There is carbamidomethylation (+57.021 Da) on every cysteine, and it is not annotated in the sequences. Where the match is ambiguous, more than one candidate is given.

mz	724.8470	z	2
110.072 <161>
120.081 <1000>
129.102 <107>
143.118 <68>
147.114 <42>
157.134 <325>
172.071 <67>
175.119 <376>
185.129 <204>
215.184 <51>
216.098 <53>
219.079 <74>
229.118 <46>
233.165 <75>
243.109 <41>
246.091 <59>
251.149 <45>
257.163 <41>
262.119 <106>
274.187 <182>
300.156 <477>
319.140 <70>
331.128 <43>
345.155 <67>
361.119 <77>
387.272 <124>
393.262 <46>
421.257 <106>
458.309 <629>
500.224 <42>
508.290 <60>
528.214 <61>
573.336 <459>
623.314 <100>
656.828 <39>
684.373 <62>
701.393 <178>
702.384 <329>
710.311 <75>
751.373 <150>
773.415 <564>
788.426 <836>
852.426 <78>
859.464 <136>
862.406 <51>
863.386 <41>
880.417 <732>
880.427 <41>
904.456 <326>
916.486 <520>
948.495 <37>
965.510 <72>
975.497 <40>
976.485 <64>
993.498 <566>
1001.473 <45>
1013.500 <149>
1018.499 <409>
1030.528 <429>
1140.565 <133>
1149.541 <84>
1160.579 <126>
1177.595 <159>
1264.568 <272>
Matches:
1. ALDMNMAEDAIVR (99%)
Modified residues: none
Mass error: -0.3 ppm
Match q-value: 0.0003
Species: Brachypodium distachyon
Precursor neutral mass: 1447.679 Da
Order not fixed by the main ion series: A1-L2
Marked peaks:
110.072 <161> <none>
120.081 <1000> <none>
129.102 <107> <none>
143.118 <68> <none>
147.114 <42> <none>
157.134 <325> <a2>
172.071 <67> <none>
175.119 <376> <y1>
185.129 <204> <b2>
215.184 <51> <none>
216.098 <53> <none>
219.079 <74> <none>
229.118 <46> <int. LD>
233.165 <75> <none>
243.109 <41> <none>
246.091 <59> <int. MN>
251.149 <45> <none>
257.163 <41> <y2-NH3>
262.119 <106> <none>
274.187 <182> <y2>
300.156 <477> <b3>
319.140 <70> <none>
331.128 <43> <none>
345.155 <67> <none>
361.119 <77> <int. DMN>
387.272 <124> <y3>
393.262 <46> <none>
421.257 <106> <none>
458.309 <629> <y4>
500.224 <42> <none>
508.290 <60> <none>
528.214 <61> <b5-NH3>
573.336 <459> <y5>
623.314 <100> <none>
656.828 <39> <none>
684.373 <62> <y6-H2O>
701.393 <178> <none>
702.384 <329> <y6>
710.311 <75> <none>
751.373 <150> <none>
773.415 <564> <y7>
788.426 <836> <none>
852.426 <78> <none>
859.464 <136> <none>
862.406 <51> <none>
863.386 <41> <none>
880.417 <732> <none>
880.427 <41> <none>
904.456 <326> <y8>
916.486 <520> <none>
948.495 <37> <none>
965.510 <72> <none>
975.497 <40> <none>
976.485 <64> <none>
993.498 <566> <none>
1001.473 <45> <y9-NH3>
1013.500 <149> <none>
1018.499 <409> <y9>
1030.528 <429> <none>
1140.565 <133> <none>
1149.541 <84> <y10>
1160.579 <126> <none>
1177.595 <159> <none>
1264.568 <272> <y11>

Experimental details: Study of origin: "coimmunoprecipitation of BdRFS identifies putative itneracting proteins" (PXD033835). The sample derives from Brachypodium distachyon. The sample: material: leaf; health: healthy; extract: co-immunoprecipitation eluate, in-gel trypsin digest. Digest: trypsin. Instrument | Q Exactive HF. Where isotope peaks gave a fragment's charge, it was converted to its singly charged m/z.